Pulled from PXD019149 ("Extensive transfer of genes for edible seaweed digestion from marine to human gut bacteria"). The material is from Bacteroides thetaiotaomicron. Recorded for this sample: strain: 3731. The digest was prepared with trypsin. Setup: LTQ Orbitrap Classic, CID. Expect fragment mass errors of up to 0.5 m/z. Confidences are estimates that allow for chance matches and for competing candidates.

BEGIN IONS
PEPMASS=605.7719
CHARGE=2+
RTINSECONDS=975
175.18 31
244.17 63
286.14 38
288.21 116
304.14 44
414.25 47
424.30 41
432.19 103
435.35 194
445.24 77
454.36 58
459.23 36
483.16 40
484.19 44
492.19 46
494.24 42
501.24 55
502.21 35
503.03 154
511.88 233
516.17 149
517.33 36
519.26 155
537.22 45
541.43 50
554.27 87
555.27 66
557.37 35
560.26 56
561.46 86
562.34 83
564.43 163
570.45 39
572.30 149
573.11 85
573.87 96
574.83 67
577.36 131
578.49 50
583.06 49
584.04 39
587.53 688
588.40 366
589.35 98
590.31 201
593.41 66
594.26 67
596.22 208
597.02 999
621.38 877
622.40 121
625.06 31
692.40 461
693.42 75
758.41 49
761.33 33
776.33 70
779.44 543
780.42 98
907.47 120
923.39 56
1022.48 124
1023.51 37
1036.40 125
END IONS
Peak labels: y1 = 175.18, y2 = 288.21, y3 = 435.35, y4 = 564.43, y5 = 621.38, y6 = 692.40, y7 = 779.44, y8 = 907.47, y8^2 = 454.36, y9 = 1022.48, y9^2 = 511.88, b3 = 304.14, b4 = 432.19, b5 = 519.26, b6 = 590.31, b8 = 776.33, b9 = 923.39, b10 = 1036.40, y7-H2O = 761.33, y9-H2O^2 = 503.03, b3-H2O = 286.14, b4-H2O = 414.25, b5-H2O = 501.24, b6-H2O = 572.30, b8-H2O = 758.41, prec-H2O^2 = 597.02, y5 M+1 = 622.40, y6 M+1 = 693.42, y7 M+1 = 780.42, y9 M+1 = 1023.51
Plausible peptides:
1. STDQSAGEM(+15.99)LR [0.99]
Intensity explained: 63%
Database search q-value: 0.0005
Protein match: Arginine repressor (argR, Q8A1A4)
Organism: Bacteroides thetaiotaomicron
Precursor neutral mass: 1209.529 Da